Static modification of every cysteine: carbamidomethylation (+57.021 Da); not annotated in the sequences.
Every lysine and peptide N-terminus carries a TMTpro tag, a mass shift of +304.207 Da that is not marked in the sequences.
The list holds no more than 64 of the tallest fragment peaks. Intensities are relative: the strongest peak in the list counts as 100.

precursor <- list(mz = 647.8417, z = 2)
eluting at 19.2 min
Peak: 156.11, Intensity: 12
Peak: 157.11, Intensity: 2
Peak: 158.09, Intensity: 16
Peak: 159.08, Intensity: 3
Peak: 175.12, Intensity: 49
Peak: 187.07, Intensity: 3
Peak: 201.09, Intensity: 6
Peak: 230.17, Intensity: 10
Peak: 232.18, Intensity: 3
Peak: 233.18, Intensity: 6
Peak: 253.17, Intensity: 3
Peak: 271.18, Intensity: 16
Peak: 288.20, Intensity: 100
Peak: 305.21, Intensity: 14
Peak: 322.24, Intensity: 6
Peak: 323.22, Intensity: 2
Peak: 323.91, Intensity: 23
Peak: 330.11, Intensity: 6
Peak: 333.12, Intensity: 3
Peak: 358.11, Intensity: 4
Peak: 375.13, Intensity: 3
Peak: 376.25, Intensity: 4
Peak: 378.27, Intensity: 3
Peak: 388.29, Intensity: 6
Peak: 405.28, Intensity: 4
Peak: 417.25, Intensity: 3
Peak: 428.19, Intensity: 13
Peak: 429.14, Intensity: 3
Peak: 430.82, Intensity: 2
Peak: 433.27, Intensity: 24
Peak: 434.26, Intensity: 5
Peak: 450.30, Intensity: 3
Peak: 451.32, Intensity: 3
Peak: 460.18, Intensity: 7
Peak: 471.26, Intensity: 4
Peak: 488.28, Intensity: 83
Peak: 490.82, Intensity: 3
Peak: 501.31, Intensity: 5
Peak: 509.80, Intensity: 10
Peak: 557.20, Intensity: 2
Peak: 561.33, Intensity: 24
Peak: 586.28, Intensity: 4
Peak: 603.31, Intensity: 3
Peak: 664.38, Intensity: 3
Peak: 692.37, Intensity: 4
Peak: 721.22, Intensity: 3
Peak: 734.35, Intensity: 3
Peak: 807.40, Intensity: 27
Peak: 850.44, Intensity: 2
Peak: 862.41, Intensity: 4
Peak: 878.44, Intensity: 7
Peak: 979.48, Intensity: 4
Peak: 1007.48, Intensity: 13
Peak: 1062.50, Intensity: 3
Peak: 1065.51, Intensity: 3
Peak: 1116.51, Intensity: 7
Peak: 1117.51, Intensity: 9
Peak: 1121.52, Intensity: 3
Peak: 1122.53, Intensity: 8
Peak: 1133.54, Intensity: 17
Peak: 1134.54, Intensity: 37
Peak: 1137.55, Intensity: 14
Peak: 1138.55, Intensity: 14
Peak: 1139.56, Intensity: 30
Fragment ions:
mz,ion
175.12,y1
288.20,y2
417.25,y3
488.28,y4
603.31,y5
734.35,y6
862.41,y7
433.27,b1
561.33,b2
692.37,b3
807.40,b4
878.44,b5
1007.48,b6
157.11,y1-18
158.09,y1-17
271.18,y2-17
471.26,y4-17
586.28,y5-17
405.28,a1
664.38,a3
850.44,a5
979.48,a6
159.08,internal DA-28
187.07,internal DA
201.09,internal AE
375.13,internal QMD
305.21,intact tag
Putative peptide: QQMDAELR
Confidence: high, 99%
Other candidates: -
Precursor mass error: +1.3 ppm; Bond coverage: 7 of 7; Neutral mass: 1293.669 Da; Residues the ladder does not order: none

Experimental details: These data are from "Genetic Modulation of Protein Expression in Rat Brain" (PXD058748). organism=Rattus norvegicus. Recorded for this sample: material: whole brain. Cleavage enzyme: trypsin. Fragmentation was carried out by HCD, with Orbitrap Fusion as the instrument.